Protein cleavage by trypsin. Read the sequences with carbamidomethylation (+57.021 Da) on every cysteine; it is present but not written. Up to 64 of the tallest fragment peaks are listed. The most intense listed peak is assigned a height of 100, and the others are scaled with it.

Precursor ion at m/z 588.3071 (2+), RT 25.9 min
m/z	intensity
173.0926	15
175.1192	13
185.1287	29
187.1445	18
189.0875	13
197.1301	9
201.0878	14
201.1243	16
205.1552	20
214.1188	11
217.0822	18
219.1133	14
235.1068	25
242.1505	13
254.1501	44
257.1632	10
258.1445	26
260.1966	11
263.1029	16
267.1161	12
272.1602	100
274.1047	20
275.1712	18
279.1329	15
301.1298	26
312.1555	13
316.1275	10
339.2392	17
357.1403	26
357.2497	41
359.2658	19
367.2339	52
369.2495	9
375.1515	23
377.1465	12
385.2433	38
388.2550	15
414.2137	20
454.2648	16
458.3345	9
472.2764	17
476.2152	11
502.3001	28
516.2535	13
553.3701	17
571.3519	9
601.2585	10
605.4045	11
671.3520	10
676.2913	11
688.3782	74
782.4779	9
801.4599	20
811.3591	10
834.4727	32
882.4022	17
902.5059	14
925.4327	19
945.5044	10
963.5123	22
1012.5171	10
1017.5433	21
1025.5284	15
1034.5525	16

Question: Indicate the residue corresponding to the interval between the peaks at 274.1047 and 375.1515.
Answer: The separation is 101.0468, consistent with threonine (T) at residue mass 101.0477.

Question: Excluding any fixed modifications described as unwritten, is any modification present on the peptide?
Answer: The answer is no.

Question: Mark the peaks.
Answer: y2-H2O 257.1632, y2-NH3 258.1445, b3 274.1047, y2 275.1712, b4-H2O 357.1403, b4 375.1515, y3 388.2550, IWN internal 414.2137, y4 502.3001, y5-NH3 671.3520, y5 688.3782, y6 801.4599, y7 902.5059, y8 1017.5433

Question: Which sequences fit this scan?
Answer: SADTIWNIQK (confident, 99%)

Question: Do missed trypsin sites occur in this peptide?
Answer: No, none.

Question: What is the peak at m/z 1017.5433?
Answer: At m/z 1017.5433: y8, corresponding to the last 8 residues (DTIWNIQK), charge 1+.

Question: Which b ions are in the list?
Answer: b3 and b4.

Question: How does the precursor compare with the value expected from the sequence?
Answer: The calculated value is m/z 588.3064, and the resulting error is +1.2 ppm.